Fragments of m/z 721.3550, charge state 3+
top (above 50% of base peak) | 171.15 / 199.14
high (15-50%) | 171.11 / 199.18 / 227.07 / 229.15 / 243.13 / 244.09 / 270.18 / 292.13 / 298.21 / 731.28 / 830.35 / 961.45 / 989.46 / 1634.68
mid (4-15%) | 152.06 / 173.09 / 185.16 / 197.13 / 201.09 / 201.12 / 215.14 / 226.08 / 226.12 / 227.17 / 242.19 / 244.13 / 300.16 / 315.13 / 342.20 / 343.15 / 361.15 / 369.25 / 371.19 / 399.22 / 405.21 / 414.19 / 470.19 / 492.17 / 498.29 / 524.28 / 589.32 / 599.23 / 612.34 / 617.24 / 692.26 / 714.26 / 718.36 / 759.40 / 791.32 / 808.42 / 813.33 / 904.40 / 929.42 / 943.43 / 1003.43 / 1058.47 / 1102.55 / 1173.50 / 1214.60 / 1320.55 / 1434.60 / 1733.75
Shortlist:
  VVVAENFDDIVNEEDKDVL | near certain
Chemical formula: C94H148N22O36
Error: +0.2 ppm
Share of listed intensity explained: 39%
Cleavages seen: 11 of 18
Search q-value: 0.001
Organism: Mus musculus
Peptide ends: one end was not made by the enzyme
Order not shown by the fragments: N12-E13, D15-L19
Ions assigned: 171.15 (a2) | 199.14 (b2) | 270.18 (VVA internal) | 298.21 (b3) | 300.16 (VAE internal) | 315.13 (AEN internal) | 369.25 (b4) | 399.22 (VVAE internal) | 492.17 (NFDD internal) | 498.29 (b5) | 589.32 (y5) | 612.34 (b6) | 718.36 (y6) | 759.40 (b7) | 943.43 (y8-H2O) | 961.45 (y8) | 989.46 (b9) | 1102.55 (b10)

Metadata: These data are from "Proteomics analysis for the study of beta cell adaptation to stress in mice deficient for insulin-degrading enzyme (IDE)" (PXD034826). The sample comes from Mus musculus. Protease used: trypsin. Run on timsTOF. Peaks come from MaxQuant's processed lists, in which most multiply charged fragments are given as 1+.